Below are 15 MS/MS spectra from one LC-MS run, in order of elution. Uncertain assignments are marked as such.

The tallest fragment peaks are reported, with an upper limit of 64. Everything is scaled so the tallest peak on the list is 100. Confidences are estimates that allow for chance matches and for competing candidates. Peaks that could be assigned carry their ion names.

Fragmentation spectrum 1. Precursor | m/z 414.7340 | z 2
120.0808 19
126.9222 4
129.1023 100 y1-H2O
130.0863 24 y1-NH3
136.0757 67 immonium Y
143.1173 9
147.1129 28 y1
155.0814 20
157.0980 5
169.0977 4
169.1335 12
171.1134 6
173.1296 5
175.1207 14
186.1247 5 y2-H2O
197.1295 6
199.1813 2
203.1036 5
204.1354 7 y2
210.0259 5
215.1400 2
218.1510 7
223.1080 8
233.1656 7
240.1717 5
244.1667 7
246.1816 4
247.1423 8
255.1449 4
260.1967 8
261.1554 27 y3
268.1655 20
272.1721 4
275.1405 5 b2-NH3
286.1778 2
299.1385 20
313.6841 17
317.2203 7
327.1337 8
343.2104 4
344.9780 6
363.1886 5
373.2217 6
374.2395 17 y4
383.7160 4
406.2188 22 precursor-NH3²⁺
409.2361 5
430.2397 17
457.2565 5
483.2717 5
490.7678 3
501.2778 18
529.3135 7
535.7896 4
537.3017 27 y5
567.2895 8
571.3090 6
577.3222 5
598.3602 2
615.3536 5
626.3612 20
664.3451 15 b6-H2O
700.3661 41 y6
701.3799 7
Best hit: KYYIGGK, almost certain
Precursor mass error: -0.8 ppm
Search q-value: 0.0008
Precursor neutral mass: 827.453 Da

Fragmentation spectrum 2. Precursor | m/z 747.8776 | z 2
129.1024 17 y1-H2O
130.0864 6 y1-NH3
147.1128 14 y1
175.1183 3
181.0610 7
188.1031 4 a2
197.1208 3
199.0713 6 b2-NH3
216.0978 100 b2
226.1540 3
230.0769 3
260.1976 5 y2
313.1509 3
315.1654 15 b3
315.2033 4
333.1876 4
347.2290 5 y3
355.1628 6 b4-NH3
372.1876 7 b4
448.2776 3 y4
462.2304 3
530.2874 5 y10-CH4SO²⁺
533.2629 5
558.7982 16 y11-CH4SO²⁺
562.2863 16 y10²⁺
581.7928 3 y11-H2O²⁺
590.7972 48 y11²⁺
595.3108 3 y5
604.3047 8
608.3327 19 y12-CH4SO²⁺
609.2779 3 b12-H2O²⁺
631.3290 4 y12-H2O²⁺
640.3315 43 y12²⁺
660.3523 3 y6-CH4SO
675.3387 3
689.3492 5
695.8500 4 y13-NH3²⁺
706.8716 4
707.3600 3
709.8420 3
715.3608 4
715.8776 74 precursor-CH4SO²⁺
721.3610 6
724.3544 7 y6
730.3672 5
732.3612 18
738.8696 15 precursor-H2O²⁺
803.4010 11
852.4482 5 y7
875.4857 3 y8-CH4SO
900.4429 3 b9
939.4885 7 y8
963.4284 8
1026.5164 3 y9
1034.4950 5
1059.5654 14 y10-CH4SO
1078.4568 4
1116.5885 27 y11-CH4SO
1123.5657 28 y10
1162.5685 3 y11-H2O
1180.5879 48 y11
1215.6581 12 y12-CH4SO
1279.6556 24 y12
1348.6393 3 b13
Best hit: SQVGPSSKEM[Oxidation]TSLK, almost certain
Precursor mass error: +0.7 ppm
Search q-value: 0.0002
Precursor neutral mass: 1493.741 Da

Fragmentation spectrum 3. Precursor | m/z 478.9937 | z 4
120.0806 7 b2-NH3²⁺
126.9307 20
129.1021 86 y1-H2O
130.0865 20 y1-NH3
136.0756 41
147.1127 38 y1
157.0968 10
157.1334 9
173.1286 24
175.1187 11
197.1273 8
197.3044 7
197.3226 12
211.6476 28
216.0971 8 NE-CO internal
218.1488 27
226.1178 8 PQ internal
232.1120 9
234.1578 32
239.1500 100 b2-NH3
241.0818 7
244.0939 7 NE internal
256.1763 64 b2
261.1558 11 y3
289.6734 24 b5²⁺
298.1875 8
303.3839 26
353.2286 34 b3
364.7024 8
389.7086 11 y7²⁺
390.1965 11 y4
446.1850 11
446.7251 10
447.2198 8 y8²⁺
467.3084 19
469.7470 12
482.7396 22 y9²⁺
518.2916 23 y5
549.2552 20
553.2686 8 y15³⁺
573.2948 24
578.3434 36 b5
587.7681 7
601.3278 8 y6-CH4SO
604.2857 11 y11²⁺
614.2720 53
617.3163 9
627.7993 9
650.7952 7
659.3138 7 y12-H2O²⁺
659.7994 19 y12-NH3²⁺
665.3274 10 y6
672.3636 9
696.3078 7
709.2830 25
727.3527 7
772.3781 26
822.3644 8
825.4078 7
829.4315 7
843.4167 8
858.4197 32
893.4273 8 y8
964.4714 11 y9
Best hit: VRPPQQNEADLM[Oxidation]KEGGK, almost certain
Precursor mass error: -0.8 ppm
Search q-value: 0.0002
Precursor neutral mass: 1911.946 Da

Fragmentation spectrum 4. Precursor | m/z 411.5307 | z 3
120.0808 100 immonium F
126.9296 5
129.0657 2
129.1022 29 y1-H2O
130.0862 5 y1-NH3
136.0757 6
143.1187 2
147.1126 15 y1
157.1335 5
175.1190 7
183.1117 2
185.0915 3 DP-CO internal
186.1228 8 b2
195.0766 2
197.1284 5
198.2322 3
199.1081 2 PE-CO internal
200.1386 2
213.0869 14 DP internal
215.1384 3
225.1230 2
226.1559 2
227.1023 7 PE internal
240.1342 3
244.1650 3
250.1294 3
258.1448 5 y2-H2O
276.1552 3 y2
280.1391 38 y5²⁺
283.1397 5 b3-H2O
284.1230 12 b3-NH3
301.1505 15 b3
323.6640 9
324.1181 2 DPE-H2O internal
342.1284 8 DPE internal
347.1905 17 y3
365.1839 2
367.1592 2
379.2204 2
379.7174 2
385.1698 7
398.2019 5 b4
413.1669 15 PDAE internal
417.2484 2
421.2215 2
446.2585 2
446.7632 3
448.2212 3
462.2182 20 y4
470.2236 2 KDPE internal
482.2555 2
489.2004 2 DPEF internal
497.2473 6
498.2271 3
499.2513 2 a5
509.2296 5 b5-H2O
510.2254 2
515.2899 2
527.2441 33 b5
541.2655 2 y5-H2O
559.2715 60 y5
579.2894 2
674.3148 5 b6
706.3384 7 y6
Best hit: GKDPEFPDAEK, almost certain
Precursor mass error: -1.5 ppm
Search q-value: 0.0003
Precursor neutral mass: 1231.570 Da

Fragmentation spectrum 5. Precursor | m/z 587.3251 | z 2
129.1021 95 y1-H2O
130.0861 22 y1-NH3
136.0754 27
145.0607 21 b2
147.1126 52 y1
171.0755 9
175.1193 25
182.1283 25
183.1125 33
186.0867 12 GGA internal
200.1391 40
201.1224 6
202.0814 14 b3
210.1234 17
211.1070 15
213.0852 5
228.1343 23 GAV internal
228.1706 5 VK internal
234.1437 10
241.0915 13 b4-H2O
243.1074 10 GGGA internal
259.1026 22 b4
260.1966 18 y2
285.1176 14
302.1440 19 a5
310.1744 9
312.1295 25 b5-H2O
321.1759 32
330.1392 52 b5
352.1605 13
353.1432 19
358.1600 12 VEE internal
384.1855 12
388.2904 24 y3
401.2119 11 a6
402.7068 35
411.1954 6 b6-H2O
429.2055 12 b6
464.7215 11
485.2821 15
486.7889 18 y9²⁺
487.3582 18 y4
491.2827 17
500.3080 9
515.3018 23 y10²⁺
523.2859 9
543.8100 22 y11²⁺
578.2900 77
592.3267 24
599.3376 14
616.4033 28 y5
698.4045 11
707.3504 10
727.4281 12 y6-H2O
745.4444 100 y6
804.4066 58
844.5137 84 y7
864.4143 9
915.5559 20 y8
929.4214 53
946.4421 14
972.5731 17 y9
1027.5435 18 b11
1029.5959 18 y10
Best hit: SGGGAVEEVKIK, almost certain
Precursor mass error: -3.8 ppm
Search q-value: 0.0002
Precursor neutral mass: 1172.636 Da

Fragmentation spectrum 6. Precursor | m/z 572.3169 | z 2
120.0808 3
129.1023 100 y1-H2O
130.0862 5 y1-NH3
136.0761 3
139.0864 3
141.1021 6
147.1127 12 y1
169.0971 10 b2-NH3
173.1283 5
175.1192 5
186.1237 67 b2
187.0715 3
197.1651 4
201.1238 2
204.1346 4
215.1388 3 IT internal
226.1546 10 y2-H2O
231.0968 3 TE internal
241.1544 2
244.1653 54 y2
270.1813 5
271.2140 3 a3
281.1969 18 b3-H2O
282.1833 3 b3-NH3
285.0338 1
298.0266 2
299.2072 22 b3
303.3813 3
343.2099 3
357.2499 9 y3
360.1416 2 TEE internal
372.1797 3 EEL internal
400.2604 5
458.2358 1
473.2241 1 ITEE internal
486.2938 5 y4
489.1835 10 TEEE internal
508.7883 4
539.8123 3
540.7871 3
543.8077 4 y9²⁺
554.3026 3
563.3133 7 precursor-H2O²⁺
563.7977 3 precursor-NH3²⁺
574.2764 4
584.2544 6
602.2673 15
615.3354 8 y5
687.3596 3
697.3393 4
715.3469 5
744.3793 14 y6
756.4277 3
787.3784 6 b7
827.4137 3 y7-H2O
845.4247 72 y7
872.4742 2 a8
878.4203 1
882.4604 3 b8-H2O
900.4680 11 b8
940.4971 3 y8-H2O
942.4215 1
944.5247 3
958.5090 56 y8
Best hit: GKITEEELPK, almost certain
Precursor mass error: +0.8 ppm
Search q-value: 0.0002
Precursor neutral mass: 1142.619 Da

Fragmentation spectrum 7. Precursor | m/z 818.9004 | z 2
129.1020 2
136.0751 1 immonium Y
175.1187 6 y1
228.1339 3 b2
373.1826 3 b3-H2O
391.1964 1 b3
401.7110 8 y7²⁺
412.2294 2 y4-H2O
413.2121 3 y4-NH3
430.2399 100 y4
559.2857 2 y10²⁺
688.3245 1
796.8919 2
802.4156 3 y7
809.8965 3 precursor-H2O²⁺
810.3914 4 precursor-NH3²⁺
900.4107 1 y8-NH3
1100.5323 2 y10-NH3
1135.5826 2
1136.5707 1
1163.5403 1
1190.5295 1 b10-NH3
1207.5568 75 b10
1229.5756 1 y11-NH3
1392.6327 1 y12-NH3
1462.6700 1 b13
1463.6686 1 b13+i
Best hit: INYETVDRTDPSAR, highly likely
Precursor mass error: +0.6 ppm
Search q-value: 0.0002
Precursor neutral mass: 1635.786 Da

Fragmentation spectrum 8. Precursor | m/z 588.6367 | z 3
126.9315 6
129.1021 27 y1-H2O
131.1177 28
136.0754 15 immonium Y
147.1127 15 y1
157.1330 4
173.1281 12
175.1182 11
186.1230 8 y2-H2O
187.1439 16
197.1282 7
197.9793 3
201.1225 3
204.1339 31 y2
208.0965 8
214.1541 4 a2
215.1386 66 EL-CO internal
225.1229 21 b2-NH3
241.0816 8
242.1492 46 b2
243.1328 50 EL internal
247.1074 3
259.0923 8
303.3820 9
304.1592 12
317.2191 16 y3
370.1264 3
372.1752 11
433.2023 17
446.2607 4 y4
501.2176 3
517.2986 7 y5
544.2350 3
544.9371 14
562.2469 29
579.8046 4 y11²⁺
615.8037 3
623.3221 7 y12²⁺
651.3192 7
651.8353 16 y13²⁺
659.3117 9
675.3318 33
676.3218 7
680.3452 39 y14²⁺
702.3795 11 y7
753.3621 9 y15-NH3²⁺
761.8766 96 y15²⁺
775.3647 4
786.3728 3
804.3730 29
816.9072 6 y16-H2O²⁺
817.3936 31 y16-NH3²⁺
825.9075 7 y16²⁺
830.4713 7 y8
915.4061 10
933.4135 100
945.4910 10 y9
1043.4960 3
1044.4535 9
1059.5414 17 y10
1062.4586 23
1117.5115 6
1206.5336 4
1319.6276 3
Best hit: IQYGGSVNDKNAAELGK, almost certain
Precursor mass error: +1.9 ppm
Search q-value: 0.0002
Precursor neutral mass: 1762.888 Da

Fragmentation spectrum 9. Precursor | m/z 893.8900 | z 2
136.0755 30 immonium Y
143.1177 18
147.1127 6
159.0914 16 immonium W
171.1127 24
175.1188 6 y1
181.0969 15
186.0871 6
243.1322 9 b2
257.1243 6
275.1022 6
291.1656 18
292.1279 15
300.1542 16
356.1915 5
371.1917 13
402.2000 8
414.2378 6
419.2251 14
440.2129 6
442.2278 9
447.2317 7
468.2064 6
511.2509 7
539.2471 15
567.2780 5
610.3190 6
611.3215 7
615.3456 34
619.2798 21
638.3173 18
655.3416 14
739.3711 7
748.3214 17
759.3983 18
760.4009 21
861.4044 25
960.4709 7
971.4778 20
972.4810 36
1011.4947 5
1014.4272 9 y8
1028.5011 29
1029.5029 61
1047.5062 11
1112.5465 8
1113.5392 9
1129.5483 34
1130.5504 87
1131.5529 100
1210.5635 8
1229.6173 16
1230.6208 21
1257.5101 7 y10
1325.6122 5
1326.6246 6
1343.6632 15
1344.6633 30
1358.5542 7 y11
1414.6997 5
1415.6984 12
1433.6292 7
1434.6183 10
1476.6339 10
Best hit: LEWTDQSNQM[Oxidation]YAER, highly likely
Precursor mass error: +1.5 ppm
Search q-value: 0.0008
Precursor neutral mass: 1785.765 Da
Looks chimeric with: GLEAANVTGPDGSPVQGSK/2 at m/z 892.45, with 147.1127 y1, 171.1127 b2, 291.1656 y3, 300.1542 b3, 371.1917 b4, 419.2251 y4, 442.2278 b5, 615.3456 y6, 655.3416 b7, 759.3983 y8, 971.4778 y10, 1028.5011 y11, 1129.5483 y12

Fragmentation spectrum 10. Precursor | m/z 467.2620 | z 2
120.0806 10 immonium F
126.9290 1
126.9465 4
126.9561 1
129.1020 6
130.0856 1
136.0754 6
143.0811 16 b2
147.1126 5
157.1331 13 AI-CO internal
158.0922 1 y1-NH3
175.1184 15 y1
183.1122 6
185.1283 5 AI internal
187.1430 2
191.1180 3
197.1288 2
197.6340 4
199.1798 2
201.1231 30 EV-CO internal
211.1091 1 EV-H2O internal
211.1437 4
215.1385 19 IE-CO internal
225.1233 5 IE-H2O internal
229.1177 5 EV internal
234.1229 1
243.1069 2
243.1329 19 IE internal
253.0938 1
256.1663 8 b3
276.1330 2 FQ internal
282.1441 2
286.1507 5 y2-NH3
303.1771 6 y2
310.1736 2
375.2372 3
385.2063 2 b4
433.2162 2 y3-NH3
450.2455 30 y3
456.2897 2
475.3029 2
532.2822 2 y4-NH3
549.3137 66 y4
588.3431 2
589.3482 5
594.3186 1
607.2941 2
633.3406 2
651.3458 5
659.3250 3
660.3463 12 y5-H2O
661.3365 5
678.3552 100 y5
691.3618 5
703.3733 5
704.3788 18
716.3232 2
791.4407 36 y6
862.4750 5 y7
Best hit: AAIEVFQR, almost certain
Precursor mass error: +1.6 ppm
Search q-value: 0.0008
Precursor neutral mass: 932.509 Da

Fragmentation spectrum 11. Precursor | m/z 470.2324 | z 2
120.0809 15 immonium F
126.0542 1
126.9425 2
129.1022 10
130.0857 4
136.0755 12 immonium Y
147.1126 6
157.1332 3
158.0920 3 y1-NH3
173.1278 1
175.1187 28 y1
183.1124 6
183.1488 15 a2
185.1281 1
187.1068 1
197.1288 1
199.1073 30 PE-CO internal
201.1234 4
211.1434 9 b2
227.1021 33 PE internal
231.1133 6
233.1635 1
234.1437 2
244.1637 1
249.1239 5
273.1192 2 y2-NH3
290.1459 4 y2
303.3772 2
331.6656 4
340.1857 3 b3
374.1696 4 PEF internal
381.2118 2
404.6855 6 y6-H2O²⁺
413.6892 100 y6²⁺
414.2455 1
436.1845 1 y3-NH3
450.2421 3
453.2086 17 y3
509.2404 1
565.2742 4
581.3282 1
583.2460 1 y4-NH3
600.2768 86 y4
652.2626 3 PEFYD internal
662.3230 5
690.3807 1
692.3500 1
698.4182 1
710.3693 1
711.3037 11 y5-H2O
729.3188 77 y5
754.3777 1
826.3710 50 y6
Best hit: LPEFYDR, almost certain
Precursor mass error: +0.5 ppm
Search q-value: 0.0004
Precursor neutral mass: 938.450 Da

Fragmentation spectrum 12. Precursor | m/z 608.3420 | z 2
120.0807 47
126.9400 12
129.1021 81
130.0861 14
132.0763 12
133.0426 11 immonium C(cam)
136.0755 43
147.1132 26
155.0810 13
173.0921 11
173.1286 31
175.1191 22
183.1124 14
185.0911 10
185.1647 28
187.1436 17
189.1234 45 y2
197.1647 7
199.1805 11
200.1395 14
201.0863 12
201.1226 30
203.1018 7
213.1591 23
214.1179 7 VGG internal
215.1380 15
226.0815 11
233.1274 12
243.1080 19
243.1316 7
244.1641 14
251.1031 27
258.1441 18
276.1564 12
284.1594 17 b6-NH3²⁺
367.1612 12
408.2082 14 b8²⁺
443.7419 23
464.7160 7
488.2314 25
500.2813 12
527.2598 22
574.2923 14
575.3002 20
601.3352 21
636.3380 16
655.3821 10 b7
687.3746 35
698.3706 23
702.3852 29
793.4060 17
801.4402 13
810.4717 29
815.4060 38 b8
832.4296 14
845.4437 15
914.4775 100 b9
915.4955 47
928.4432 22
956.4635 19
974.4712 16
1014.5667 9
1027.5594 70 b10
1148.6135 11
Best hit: IKEVGGAC[Carbamidomethyl]VLVA, highly likely
Precursor mass error: +0.1 ppm
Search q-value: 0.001
Precursor neutral mass: 1214.669 Da

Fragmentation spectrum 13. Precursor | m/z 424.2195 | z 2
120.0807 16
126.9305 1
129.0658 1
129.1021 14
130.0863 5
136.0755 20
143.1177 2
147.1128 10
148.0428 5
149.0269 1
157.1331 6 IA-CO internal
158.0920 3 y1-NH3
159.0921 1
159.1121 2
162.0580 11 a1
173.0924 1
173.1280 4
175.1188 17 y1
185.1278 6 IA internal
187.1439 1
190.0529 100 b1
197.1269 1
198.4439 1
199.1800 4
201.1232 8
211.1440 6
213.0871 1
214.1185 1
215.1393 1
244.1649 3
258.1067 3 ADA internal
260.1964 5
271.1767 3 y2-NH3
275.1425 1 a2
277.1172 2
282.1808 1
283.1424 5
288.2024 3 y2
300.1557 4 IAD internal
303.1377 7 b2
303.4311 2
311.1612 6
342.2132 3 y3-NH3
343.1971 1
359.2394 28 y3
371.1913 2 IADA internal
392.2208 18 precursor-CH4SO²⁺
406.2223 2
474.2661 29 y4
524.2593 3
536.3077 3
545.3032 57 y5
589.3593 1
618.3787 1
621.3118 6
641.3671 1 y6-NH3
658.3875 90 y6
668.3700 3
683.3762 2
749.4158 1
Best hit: [Acetyl]-M[Oxidation]IADALR, about even; or [Acetyl]-M[Oxidation]LADAIR, about even
I/L variants: identical fragment masses.
Precursor neutral mass: 846.424 Da

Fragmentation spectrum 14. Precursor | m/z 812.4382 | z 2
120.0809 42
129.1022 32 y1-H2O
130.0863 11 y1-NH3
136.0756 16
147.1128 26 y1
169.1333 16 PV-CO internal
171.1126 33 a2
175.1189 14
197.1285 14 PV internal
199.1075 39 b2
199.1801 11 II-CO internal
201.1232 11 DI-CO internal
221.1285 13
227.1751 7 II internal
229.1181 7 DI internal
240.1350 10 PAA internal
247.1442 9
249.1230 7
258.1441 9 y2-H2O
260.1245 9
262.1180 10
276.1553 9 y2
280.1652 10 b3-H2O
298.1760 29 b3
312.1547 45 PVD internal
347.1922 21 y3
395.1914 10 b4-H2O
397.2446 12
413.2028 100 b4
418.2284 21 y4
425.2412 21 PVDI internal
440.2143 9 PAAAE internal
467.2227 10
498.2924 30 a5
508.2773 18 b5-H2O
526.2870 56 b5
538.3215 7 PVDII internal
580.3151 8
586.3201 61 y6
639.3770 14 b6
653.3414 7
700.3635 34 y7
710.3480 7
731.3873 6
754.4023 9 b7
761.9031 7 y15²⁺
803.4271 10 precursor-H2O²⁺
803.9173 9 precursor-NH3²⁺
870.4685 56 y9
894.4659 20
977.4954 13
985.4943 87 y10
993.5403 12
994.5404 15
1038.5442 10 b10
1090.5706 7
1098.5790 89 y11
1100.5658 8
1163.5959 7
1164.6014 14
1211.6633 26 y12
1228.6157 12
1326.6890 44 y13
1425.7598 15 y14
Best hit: TPVDIIDGINPAAAEK, highly likely
Precursor mass error: +6.3 ppm
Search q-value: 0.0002
Precursor neutral mass: 1622.862 Da

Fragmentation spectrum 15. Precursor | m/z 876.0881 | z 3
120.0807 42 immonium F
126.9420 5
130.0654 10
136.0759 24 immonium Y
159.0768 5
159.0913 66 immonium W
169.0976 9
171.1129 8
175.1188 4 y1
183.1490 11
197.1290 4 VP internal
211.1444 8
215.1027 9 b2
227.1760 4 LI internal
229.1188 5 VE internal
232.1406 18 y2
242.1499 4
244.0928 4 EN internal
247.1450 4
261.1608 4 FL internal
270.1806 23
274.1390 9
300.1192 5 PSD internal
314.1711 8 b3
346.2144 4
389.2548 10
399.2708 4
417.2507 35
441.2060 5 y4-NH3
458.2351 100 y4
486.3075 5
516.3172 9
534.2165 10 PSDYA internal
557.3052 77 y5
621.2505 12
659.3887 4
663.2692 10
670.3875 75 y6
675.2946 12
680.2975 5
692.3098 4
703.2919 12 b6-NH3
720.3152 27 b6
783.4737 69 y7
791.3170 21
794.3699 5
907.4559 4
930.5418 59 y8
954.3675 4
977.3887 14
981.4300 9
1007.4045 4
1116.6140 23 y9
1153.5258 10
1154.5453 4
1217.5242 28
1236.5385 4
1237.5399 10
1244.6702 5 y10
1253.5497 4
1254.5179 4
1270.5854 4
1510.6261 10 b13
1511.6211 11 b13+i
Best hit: VDVENYPSDYAEQWFLIVPEGR, almost certain
Precursor mass error: +1.4 ppm
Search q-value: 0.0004
Precursor neutral mass: 2625.242 Da

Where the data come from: Digestion: trypsin. Tandem mass spectra were obtained by HCD.